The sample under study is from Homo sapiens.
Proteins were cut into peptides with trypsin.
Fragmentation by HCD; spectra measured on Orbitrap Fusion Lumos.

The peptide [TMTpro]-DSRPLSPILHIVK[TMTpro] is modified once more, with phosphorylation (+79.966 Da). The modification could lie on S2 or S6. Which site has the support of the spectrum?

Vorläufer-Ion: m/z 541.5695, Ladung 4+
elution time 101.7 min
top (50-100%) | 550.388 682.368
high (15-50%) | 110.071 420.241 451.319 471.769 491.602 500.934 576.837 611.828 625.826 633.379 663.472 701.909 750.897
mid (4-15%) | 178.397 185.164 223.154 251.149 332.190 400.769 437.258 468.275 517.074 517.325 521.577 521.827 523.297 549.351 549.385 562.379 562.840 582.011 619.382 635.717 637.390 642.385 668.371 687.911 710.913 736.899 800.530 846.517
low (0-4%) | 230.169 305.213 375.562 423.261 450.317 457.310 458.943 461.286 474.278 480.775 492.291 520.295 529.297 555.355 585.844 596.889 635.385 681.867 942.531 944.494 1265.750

A modification at S6 accounts for b(3) 2+ at 332.190 and b(5) 2+ at 437.258, whereas one at S2 does not. The site is S6, that is, [TMTpro]-DSRPLS[Phospho]PILHIVK[TMTpro].

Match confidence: near certain
Fragment assignments:
451.319: y(1)
550.388: y(2)
663.472: y(3)
800.530: y(4)
400.769: y(4) 2+
457.310: y(5) 2+
562.379: y(7) 2+
582.011: y(12) 3+
420.241: b(1)
332.190: b(3) 2+
437.258: b(5) 2+
625.826: b(8) 2+
682.368: b(9) 2+
750.897: b(10) 2+
500.934: b(10) 3+
596.889: y(8)-H3PO4 2+
942.531: b(6)-H3PO4
471.769: b(6)-H3PO4 2+
520.295: b(7)-H3PO4 2+
576.837: b(8)-H3PO4 2+
1265.750: b(9)-H3PO4
633.379: b(9)-H3PO4 2+
701.909: b(10)-H3PO4 2+
517.074: p-H3PO4 4+
223.154: internal LH-CO
251.149: internal LH
461.286: internal PILH
110.071: imm(H)
305.213: intact tag
517.325: p-H3PO4 4+ iso1